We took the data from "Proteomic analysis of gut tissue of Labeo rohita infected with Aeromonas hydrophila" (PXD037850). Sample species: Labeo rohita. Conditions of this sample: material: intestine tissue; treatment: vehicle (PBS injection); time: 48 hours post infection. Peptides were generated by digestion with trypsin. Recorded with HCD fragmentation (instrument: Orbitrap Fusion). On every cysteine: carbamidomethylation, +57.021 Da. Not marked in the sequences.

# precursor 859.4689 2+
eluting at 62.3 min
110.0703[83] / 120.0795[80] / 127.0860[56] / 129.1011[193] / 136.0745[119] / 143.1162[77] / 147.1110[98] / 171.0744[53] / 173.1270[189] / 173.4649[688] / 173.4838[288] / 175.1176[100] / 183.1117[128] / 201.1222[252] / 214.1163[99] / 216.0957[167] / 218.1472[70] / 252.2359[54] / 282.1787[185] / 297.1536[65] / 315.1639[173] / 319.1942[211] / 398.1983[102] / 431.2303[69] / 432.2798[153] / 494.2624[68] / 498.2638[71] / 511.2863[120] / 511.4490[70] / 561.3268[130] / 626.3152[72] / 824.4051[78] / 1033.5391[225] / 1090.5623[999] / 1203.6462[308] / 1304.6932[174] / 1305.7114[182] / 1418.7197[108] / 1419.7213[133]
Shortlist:
1) VTVNTLGGSNTLEITAK [confident, 99%]
Modifications: none
Theoretical neutral mass: 1716.9258 Da
Precursor error: -1.5 ppm
Matched intensity: 63%
Bonds covered: 11 of 16
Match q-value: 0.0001
Residues the ladder does not order: V1-T2, G8-L12
Fragment assignments:
| m/z | ion |
|---|---|
| 147.1110 | y1 |
| 218.1472 | y2 |
| 319.1942 | y3 |
| 432.2798 | y4 |
| 561.3268 | y5 |
| 1033.5391 | y10 |
| 1090.5623 | y11 |
| 1203.6462 | y12 |
| 1304.6932 | y13 |
| 1418.7197 | y14 |
| 201.1222 | b2 |
| 129.1011 | y1-H2O |
| 183.1117 | b2-H2O |
| 282.1787 | b3-H2O |
| 173.1270 | a2 |
| 214.1163 | int(VN) |
| 216.0957 | int(NT) |
| 297.1536 | int(TVN-H2O) |
| 315.1639 | int(TVN) |
| 1419.7213 | y14 isotope |